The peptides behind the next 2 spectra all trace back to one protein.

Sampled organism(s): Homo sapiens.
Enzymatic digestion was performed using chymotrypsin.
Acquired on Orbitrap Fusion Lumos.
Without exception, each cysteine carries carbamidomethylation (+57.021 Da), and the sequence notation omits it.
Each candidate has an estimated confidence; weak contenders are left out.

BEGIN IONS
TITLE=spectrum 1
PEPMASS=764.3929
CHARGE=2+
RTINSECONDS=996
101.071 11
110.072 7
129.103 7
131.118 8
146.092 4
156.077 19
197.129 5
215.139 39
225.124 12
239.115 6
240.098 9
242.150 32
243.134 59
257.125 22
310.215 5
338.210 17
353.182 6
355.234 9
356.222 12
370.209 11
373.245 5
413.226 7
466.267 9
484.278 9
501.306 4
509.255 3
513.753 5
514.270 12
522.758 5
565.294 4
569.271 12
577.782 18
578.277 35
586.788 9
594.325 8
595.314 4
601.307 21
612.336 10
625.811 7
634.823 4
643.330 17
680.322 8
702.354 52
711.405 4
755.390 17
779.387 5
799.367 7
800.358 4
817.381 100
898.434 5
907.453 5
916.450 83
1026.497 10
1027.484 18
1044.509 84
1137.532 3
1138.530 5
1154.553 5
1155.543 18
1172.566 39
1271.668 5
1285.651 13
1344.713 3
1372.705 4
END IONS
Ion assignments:
101.071,imm. Q
110.072,imm. H
156.077,y1
215.139,a2
225.124,b2-H2O
239.115,y2-H2O
242.150,int LQ
243.134,b2
257.125,y2
338.210,b3-H2O
355.234,int LLQ
356.222,b3
370.209,int LQQ
413.226,y3
466.267,b4-H2O
484.278,b4
513.753,y9-H2O 2+
514.270,y4
522.758,y9 2+
577.782,y10-H2O 2+
578.277,y10-NH3 2+
586.788,y10 2+
594.325,b5-H2O
595.314,b5-NH3
601.307,y5
612.336,b5
643.330,y11 2+
702.354,y6
711.405,b6
755.390,parent-H2O 2+
799.367,y7-H2O
800.358,y7-NH3
817.381,y7
898.434,y8-H2O
916.450,y8
1026.497,y9-H2O
1027.484,y9-NH3
1044.509,y9
1154.553,y10-H2O
1155.543,y10-NH3
1172.566,y10
1271.668,b11
1285.651,y11
1344.713,a12
1372.705,b12
Call: ELLQQVDTSTRTH
Estimated confidence: almost certain, 99%

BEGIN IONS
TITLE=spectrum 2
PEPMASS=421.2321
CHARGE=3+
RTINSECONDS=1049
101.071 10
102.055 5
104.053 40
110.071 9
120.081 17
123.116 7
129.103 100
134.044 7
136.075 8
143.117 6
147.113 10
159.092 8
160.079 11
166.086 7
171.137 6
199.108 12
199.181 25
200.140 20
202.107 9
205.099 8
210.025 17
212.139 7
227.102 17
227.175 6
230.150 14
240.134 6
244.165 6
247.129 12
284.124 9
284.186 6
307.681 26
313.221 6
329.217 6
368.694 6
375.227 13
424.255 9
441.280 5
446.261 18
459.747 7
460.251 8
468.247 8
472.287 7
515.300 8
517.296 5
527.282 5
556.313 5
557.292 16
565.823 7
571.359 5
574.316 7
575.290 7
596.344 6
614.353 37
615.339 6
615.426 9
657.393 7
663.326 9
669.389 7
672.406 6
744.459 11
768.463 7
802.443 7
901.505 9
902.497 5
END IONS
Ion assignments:
101.071,imm. Q
104.053,imm. M
134.044,y1
205.099,a2
247.129,y2
313.221,int AKL
329.217,int TKV
375.227,y3
441.280,int LQAK
446.261,y4
460.251,b4
515.300,y9 2+
556.313,y5-H2O
557.292,y5-NH3
565.823,y10 2+
574.316,y5
575.290,b5
669.389,y6-H2O
802.443,y7
901.505,y8
Call: MTKVDLQAKLD
Estimated confidence: almost certain, 99%

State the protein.
Keratin, type II cytoskeletal 1 (KRT1, P04264).

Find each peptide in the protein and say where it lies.
ELLQQVDTSTRTH (213-225), MTKVDLQAKLD (296-306).

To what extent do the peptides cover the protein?
Coverage by residue: 24 of 644 (4%).